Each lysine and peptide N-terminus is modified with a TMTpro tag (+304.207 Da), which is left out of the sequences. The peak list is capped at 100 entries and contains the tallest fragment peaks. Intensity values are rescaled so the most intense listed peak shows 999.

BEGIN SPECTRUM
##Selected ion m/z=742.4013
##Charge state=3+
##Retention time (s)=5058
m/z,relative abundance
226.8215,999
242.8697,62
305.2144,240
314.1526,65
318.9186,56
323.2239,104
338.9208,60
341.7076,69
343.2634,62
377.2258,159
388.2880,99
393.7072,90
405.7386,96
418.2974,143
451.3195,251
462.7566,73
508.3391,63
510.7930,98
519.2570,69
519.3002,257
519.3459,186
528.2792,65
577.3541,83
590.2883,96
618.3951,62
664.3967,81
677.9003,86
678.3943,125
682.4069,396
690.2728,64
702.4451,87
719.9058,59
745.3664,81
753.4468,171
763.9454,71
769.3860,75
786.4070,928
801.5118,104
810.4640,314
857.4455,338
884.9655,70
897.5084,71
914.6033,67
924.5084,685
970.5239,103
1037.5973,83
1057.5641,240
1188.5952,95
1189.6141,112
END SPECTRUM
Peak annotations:
y4	519.2570
y5	590.2883
y7	786.4070
y7++	393.7072
y8	857.4455
y9	970.5239
y10	1057.5641
y11	1188.5952
b1	418.2974
b2	519.3459
b3	682.4069
b4	753.4468
b5	810.4640
b6	924.5084
b7	1037.5973
y7-NH3	769.3860
b3-H2O	664.3967
whole tag	305.2144
Best hit: LTYAGNLMSLAPVAQSER
How sure: 0.99
Modifications: only the fixed ones
Calculated monoisotopic mass: 2224.1846 Da
Precursor mass error: -1.2 ppm
Intensity explained: 53%
Order not fixed by the main ion series: P12-V13, Q15-R18

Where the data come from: The digest was prepared with trypsin. MS used: Orbitrap Fusion Lumos.